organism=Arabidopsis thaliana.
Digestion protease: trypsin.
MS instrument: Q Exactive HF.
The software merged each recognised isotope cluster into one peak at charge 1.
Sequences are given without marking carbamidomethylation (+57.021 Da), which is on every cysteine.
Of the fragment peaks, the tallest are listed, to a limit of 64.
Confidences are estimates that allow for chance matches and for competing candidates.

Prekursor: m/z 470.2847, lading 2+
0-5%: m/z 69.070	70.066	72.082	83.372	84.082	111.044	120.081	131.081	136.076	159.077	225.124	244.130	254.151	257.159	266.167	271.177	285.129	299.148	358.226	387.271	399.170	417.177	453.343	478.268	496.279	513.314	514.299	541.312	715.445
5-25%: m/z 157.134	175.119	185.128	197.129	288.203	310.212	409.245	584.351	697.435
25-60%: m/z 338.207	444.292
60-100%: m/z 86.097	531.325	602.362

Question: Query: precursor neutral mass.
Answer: 938.555 Da [(m/z − 1.00728) × 2].

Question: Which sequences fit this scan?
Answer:
1) [-17.0265]-QLIASGVLR, 99%

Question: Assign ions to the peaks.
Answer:
175.119 y1
288.203 y2
387.271 y3
444.292 y4
531.325 y5
266.167 y5²⁺
602.362 y6
715.445 y7
358.226 y7²⁺
225.124 b2
338.207 b3
409.245 b4
496.279 b5
271.177 y2-NH3
513.314 y5-H2O
514.299 y5-NH3
257.159 y5-H2O²⁺
584.351 y6-H2O
697.435 y7-H2O
478.268 b5-H2O
197.129 a2
310.212 a3
131.081 int(AS-CO)
157.134 int(IA-CO)
159.077 int(AS)
185.128 int(IA)
244.130 int(SGV)
72.082 imm V
86.097 imm L/I

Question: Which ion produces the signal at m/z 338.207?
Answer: m/z 338.207 corresponds to b3, i.e. the first 3 residues (QLI), charge 1+.